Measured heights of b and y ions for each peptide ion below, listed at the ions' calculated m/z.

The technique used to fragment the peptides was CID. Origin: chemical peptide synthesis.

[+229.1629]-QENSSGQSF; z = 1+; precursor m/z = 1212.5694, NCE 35
'358.23': 6 "b_1"
'487.27': 21 "b_2"
'601.31': 21 "b_3"
'688.35': 23 "b_4"
'775.38': 25 "b_5"
'832.40': 23 "b_6"
'855.35': 1 "y_8"
'960.46': 100 "b_7"
'1047.49': 56 "b_8"

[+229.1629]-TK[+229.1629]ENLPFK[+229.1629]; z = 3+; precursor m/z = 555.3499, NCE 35
'310.70': 9 "y_3++"
'331.22': 4 "b_1"
'344.74': 5 "b_2++"
'376.28': 16 "y_1"
'409.26': 33 "b_3++"
'466.28': 98 "b_4++"
'523.34': 81 "y_2"
'571.35': 4 "b_6++"
'620.40': 100 "y_3"
'644.89': 5 "b_7++"
'667.42': 6 "y_7++"
'688.48': 1 "b_2"
'733.48': 11 "y_4"
'847.52': 7 "y_5"
'931.56': 4 "b_4"
'976.57': 2 "y_6"
'1044.65': 7 "b_5"

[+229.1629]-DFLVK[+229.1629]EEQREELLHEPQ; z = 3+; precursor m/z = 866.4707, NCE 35
'244.13': 3 "y_2"
'345.20': 5 "b_1"
'510.23': 3 "y_4"
'595.86': 5 "b_6++"
'605.35': 2 "b_3"
'623.31': 2 "y_5"
'660.38': 8 "b_7++"
'704.42': 2 "b_4"
'724.41': 2 "b_8++"
'736.40': 3 "y_6"
'802.46': 5 "b_9++"
'931.51': 26 "b_11++"
'947.50': 2 "y_13++"
'988.05': 23 "b_12++"
'997.03': 2 "y_14++"
'1044.59': 44 "b_13++"
'1113.12': 38 "b_14++"
'1127.11': 8 "y_16++"
'1177.64': 100 "b_15++"
'1190.72': 3 "b_6"
'1319.76': 3 "b_7"

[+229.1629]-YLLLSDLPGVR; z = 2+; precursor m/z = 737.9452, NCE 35
'393.23': 10 "b_1"
'428.26': 9 "y_4"
'506.32': 12 "b_2"
'541.35': 100 "y_5"
'619.40': 19 "b_3"
'656.37': 2 "y_6"
'732.49': 2 "b_4"
'743.40': 1 "y_7"
'819.52': 3 "b_5"
'856.49': 9 "y_8"
'934.54': 90 "b_6"
'969.57': 9 "y_9"
'1047.63': 13 "b_7"
'1082.66': 9 "y_10"
'1300.77': 3 "b_10"

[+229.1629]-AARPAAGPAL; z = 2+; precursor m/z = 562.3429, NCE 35
'203.14': 2 "y_2"
'300.19': 17 "y_3"
'301.21': 13 "b_1"
'348.72': 8 "b_5++"
'357.21': 11 "y_4"
'372.24': 6 "b_2"
'384.24': 14 "b_6++"
'412.75': 27 "b_7++"
'428.25': 4 "y_5"
'461.28': 48 "b_8++"
'496.80': 100 "b_9++"
'499.29': 2 "y_6"
'528.35': 16 "b_3"
'596.34': 20 "y_7"
'625.40': 1 "b_4"
'696.44': 5 "b_5"
'752.44': 6 "y_8"
'767.47': 12 "b_6"
'823.48': 21 "y_9"
'824.49': 26 "b_7"
'992.58': 4 "b_9"

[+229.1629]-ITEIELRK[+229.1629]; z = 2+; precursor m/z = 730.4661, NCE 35
'343.25': 30 "b_1"
'376.28': 59 "y_1"
'387.76': 2 "y_4++"
'444.30': 27 "b_2"
'508.82': 2 "y_6++"
'532.38': 8 "y_2"
'542.83': 18 "b_7++"
'559.34': 11 "y_7++"
'573.34': 49 "b_3"
'645.46': 100 "y_3"
'686.43': 36 "b_4"
'774.50': 14 "y_4"
'815.47': 95 "b_5"
'887.59': 33 "y_5"
'928.56': 8 "b_6"
'1016.63': 14 "y_6"
'1084.66': 39 "b_7"
'1117.68': 64 "y_7"

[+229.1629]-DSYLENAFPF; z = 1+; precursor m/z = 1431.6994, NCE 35
'595.29': 5 "b_3"
'708.38': 7 "b_4"
'837.42': 14 "b_5"
'951.46': 23 "b_6"
'1022.50': 60 "b_7"
'1169.57': 100 "b_8"
'1266.62': 2 "b_9"

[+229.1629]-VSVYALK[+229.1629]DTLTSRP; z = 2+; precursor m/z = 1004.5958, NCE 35
'329.24': 7 "b_1"
'359.20': 4 "y_3"
'416.27': 15 "b_2"
'460.25': 5 "y_4"
'515.34': 14 "b_3"
'573.34': 4 "y_5"
'573.84': 1 "y_8++"
'610.39': 5 "b_7++"
'630.38': 8 "y_9++"
'665.90': 2 "y_10++"
'667.91': 12 "b_8++"
'674.38': 89 "y_6"
'678.40': 20 "b_4"
'718.43': 4 "b_9++"
'747.43': 8 "y_11++"
'749.44': 17 "b_5"
'774.97': 8 "b_10++"
'789.41': 17 "y_7"
'796.96': 3 "y_12++"
'825.50': 6 "b_11++"
'840.48': 11 "y_13++"
'862.52': 12 "b_6"
'869.01': 8 "b_12++"
'947.06': 95 "b_13++"
'1146.67': 17 "y_8"
'1219.78': 18 "b_7"
'1259.75': 15 "y_9"
'1330.79': 18 "y_10"
'1334.81': 100 "b_8"
'1435.86': 4 "b_9"
'1493.85': 20 "y_11"
'1548.94': 6 "b_10"
'1592.92': 6 "y_12"
'1649.99': 4 "b_11"
'1679.95': 21 "y_13"
'1737.02': 2 "b_12"

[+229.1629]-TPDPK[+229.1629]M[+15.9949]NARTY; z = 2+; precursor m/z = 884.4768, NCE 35
'331.22': 10 "b_1"
'499.31': 4 "b_5++"
'510.27': 1 "y_4"
'543.30': 100 "b_3"
'572.83': 1 "b_6++"
'613.33': 60 "y_8++"
'624.31': 2 "y_5"
'719.37': 8 "y_10++"
'743.42': 3 "b_9++"
'771.35': 5 "y_6"
'793.94': 5 "b_10++"
'997.61': 1 "b_5"
'1144.64': 3 "b_6"
'1225.66': 78 "y_8"
'1437.74': 9 "y_10"